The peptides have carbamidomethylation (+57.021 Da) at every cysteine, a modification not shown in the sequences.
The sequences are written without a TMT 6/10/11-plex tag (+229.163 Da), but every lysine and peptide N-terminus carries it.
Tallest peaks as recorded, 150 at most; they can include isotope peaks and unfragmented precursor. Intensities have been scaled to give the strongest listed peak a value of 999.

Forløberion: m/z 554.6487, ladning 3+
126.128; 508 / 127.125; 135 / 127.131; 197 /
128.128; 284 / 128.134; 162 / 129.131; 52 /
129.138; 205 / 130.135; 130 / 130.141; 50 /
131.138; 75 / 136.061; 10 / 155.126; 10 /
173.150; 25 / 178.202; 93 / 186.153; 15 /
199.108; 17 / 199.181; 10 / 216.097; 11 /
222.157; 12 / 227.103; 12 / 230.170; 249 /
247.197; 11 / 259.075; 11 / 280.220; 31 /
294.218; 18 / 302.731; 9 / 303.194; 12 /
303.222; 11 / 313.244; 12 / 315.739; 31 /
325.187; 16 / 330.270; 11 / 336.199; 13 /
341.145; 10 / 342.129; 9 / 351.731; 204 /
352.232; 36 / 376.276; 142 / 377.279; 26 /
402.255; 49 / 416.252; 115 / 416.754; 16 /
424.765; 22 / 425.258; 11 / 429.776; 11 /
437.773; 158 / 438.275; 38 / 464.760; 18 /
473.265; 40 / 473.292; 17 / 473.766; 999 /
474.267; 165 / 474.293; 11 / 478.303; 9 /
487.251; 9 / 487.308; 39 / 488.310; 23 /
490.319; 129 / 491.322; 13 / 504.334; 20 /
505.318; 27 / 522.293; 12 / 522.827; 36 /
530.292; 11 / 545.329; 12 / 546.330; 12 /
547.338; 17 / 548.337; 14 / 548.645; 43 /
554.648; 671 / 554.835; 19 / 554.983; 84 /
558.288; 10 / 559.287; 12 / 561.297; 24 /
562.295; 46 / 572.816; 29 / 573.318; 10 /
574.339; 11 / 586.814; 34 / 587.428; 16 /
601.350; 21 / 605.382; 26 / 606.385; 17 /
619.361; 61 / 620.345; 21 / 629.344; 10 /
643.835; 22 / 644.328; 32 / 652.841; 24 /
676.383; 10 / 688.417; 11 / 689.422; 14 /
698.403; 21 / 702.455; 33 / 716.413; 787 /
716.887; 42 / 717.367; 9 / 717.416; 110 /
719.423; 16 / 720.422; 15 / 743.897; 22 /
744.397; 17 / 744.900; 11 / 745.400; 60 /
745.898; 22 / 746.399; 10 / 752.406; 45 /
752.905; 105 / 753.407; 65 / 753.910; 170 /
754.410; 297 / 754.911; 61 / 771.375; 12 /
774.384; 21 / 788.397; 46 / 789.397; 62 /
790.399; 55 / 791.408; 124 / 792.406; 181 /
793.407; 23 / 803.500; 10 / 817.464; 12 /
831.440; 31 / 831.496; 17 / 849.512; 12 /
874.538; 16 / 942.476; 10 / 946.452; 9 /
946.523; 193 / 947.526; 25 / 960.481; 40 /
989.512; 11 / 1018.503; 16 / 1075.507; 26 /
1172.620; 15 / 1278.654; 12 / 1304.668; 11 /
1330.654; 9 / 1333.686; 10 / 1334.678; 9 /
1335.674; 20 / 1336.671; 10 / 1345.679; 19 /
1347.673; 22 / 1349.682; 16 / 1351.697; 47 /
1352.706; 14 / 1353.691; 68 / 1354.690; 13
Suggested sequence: KDEDPENK, probability 99%
Mods: only the fixed ones | Formula: C63[13C]12H123N14[15N]3O24 | Precursor mass error: +0.1 ppm | Matched intensity: 67% | From protein: Protein Red (Ik, Q9Z1M8) | Location: 198-205 | Precursor neutral mass: 1660.924 Da
Peaks accounted for:
m/z 473.766: b4++
m/z 716.413: y4+
m/z 554.648: p+++
m/z 126.128: tag reporter
m/z 128.128: tag reporter
m/z 230.170: whole tag
m/z 129.138: tag reporter
m/z 351.731: b2++
m/z 127.131: tag reporter
m/z 946.523: b4+
m/z 474.267: b4++ M+1
m/z 128.134: tag reporter
m/z 376.276: y1+
m/z 127.125: tag reporter
m/z 130.135: tag reporter
m/z 490.319: y2+
m/z 416.252: b3++
m/z 717.416: y4+ M+1
m/z 554.983: p+++ M+1
m/z 131.138: tag reporter
m/z 619.361: y3+
m/z 129.131: tag reporter
m/z 130.141: tag reporter
m/z 548.645: p-H2O+++
m/z 960.481: y6+
m/z 352.232: b2++ M+1
m/z 586.814: b6++
m/z 702.455: b2+
m/z 831.440: y5+
m/z 377.279: y1+ M+1
m/z 1075.507: y7+
m/z 947.526: b4+ M+1
m/z 643.835: b7++
m/z 601.350: y3-H2O+
m/z 698.403: y4-H2O+
m/z 464.760: b4-H2O++
m/z 294.218: b1++
m/z 473.292: y2-NH3+
m/z 199.108: int(PE-CO)
m/z 831.496: b3+
m/z 587.428: b1+
m/z 416.754: b3++ M+1
m/z 1172.620: b6+
m/z 491.322: y2+ M+1
m/z 522.293: b5++
m/z 227.103: int(PE)
m/z 474.293: y2-NH3+ M+1
m/z 942.476: y6-H2O+
m/z 803.500: a3+
m/z 341.145: int(PEN)
m/z 342.129: int(EDP)

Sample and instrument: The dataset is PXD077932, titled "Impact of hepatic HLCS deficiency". Biological source: Mus musculus. Recorded for this sample: run type: fraction series; material: liver; genotype: Hlcs floxed; time: 24 h fasted; tmt mix: eGFP-injected control and iCre-injected Hlcs liver knockout; fraction: 16. Protease used: trypsin. Fragmentation: HCD; instrument: Orbitrap Fusion Lumos.